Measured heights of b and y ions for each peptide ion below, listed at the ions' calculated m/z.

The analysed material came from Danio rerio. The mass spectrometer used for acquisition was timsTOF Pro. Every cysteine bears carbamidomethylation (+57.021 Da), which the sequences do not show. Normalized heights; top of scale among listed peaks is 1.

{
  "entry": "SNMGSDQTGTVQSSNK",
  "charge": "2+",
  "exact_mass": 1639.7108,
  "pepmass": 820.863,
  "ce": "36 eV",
  "peaks": [[202.082,0.214,"b2"],[333.123,0.694,"b3"],[348.188,0.214,"y3"],[390.144,0.330,"b4"],[435.220,1.000,"y4"],[477.176,0.058,"b5"],[563.278,0.474,"y5"],[592.203,0.434,"b6"],[662.347,0.237,"y6"],[720.262,0.491,"b7"],[763.394,0.399,"y7"],[820.416,0.370,"y8"],[821.309,0.145,"b8"],[878.331,0.052,"b9"],[921.464,0.277,"y9"],[979.379,0.121,"b10"],[1049.522,0.127,"y10"],[1078.447,0.087,"b11"],[1164.549,0.231,"y11"],[1293.538,0.110,"b13"],[1308.603,0.116,"y13"],[1494.613,0.052,"b15"]]
}

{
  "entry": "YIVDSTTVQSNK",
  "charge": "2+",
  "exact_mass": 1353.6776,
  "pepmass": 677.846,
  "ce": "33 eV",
  "peaks": [[261.156,0.308,"y2"],[277.155,0.385,"b2"],[348.188,0.442,"y3"],[376.223,0.548,"b3"],[476.246,0.625,"y4"],[491.250,0.423,"b4"],[575.315,0.933,"y5"],[578.282,0.212,"b5"],[676.362,0.942,"y6"],[679.330,0.404,"b6"],[777.410,0.731,"y7"],[864.442,0.914,"y8"],[879.446,0.202,"b8"],[979.469,1.000,"y9"],[1078.537,0.644,"y10"],[1094.536,0.087,"b10"],[1191.622,0.202,"y11"],[1208.579,0.096,"b11"]]
}

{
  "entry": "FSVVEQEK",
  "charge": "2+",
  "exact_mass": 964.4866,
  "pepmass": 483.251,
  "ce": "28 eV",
  "peaks": [[235.108,0.109,"b2"],[276.155,0.104,"y2"],[334.176,0.068,"b3"],[404.214,0.172,"y3"],[533.257,0.454,"y4"],[562.287,0.068,"b5"],[632.325,1.000,"y5"],[690.346,0.043,"b6"],[731.393,0.294,"y6"],[818.425,0.498,"y7"],[819.388,0.130,"b7"]]
}

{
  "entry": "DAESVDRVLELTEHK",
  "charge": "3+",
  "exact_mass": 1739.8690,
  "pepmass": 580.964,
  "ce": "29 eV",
  "peaks": [[284.172,0.169,"y2"],[562.825,0.859,"y9 2+"],[620.338,0.535,"y10 2+"],[627.346,0.873,"y5"],[669.872,0.958,"y11 2+"],[713.388,0.901,"y12 2+"],[756.389,0.930,"y6"],[777.910,1.000,"y13 2+"],[813.428,0.803,"y14 2+"],[869.473,0.493,"y7"],[872.411,0.127,"b8"],[968.541,0.183,"y8"]]
}

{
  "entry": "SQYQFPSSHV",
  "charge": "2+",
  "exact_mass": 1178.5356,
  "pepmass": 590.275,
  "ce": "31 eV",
  "peaks": [[216.098,0.584,"b2"],[255.145,0.646,"y2"],[342.177,0.754,"y3"],[379.161,1.000,"b3"],[429.209,0.539,"y4"],[526.262,0.692,"y5"],[654.288,0.539,"b5"],[673.330,0.323,"y6"],[801.389,0.354,"y7"],[964.452,0.692,"y8"]]
}

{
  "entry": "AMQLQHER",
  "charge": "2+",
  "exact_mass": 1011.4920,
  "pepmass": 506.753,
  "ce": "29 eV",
  "peaks": [[304.162,0.700,"y2"],[331.143,0.917,"b3"],[441.220,0.150,"y3"],[569.279,1.000,"y4"],[682.363,0.833,"y5"],[810.422,0.883,"y6"]]
}

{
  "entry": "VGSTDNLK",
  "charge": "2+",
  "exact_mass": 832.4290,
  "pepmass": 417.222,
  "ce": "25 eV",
  "peaks": [[345.177,0.197,"b4"],[374.240,0.348,"y3"],[460.204,0.150,"b5"],[489.267,0.283,"y4"],[590.314,0.438,"y5"],[677.346,0.258,"y6"],[687.331,0.107,"b7"],[734.368,1.000,"y7"]]
}

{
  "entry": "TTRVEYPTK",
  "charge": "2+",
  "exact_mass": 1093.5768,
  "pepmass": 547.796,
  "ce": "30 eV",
  "peaks": [[248.160,0.332,"y2"],[345.213,0.895,"y3"],[359.204,0.284,"b3"],[458.272,0.188,"b4"],[508.277,0.581,"y4"],[587.315,1.000,"b5"],[637.319,0.092,"y5"],[736.388,0.100,"y6"],[750.378,0.323,"b6"],[847.431,0.175,"b7"],[892.489,0.205,"y7"],[948.479,0.253,"b8"]]
}

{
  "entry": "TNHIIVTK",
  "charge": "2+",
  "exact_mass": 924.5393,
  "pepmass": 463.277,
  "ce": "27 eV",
  "peaks": [[216.098,0.406,"b2"],[248.160,0.346,"y2"],[347.229,0.708,"y3"],[466.241,0.368,"b4"],[573.397,0.741,"y5"],[579.325,0.114,"b5"],[678.393,0.346,"b6"],[710.456,1.000,"y6"],[779.441,0.178,"b7"],[824.499,0.200,"y7"]]
}

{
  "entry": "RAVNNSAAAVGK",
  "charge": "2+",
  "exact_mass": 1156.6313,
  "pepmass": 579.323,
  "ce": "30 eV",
  "peaks": [[204.134,0.072,"y2"],[303.203,0.322,"y3"],[327.214,0.257,"b3"],[374.240,0.737,"y4"],[441.257,0.408,"b4"],[445.277,0.368,"y5"],[516.314,0.316,"y6"],[555.300,0.566,"b5"],[603.346,0.059,"y7"],[642.332,0.250,"b6"],[713.369,0.710,"b7"],[717.389,0.066,"y8"],[784.406,0.730,"b8"],[831.432,0.132,"y9"],[855.443,1.000,"b9"],[930.500,0.066,"y10"],[954.512,0.763,"b10"],[1001.537,0.118,"y11"],[1011.533,0.211,"b11"]]
}

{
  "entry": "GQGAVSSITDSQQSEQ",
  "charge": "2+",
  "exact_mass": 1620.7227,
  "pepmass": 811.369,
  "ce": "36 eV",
  "peaks": [[243.109,0.915,"b3"],[276.119,0.508,"y2"],[314.146,0.780,"b4"],[363.151,0.593,"y3"],[413.214,0.932,"b5"],[491.210,1.000,"y4"],[500.246,0.678,"b6"],[587.278,0.186,"b7"],[619.268,0.796,"y5"],[700.362,0.203,"b8"],[706.300,1.000,"y6"],[801.410,0.339,"b9"],[821.327,0.356,"y7"],[916.437,0.881,"b10"],[922.375,0.729,"y8"],[1003.469,0.186,"b11"],[1035.459,0.780,"y9"],[1131.528,0.169,"b12"],[1259.586,0.356,"b13"]]
}

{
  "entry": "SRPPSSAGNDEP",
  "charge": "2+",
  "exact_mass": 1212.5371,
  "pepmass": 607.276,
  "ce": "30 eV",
  "peaks": [[244.140,1.000,"b2"],[341.193,0.255,"b3"],[525.278,0.529,"b5"],[531.205,0.392,"y5"],[612.310,0.980,"b6"],[683.347,0.921,"b7"],[740.369,0.274,"b8"],[854.411,0.549,"b9"],[969.438,0.471,"b10"],[970.411,0.196,"y10"],[1098.481,0.765,"b11"]]
}

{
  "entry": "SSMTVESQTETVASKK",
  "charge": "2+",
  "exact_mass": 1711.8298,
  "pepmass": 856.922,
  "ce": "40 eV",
  "peaks": [[275.208,0.271,"y2"],[306.112,0.490,"b3"],[362.240,0.240,"y3"],[407.159,1.000,"b4"],[433.277,0.646,"y4"],[506.228,0.500,"b5"],[532.345,0.115,"y5"],[633.393,0.135,"y6"],[635.271,0.302,"b6"],[722.303,0.302,"b7"],[762.436,0.094,"y7"],[850.361,0.458,"b8"],[863.483,0.354,"y8"],[951.409,0.219,"b9"],[991.542,0.479,"y9"],[1078.574,0.250,"y10"],[1207.616,0.260,"y11"]]
}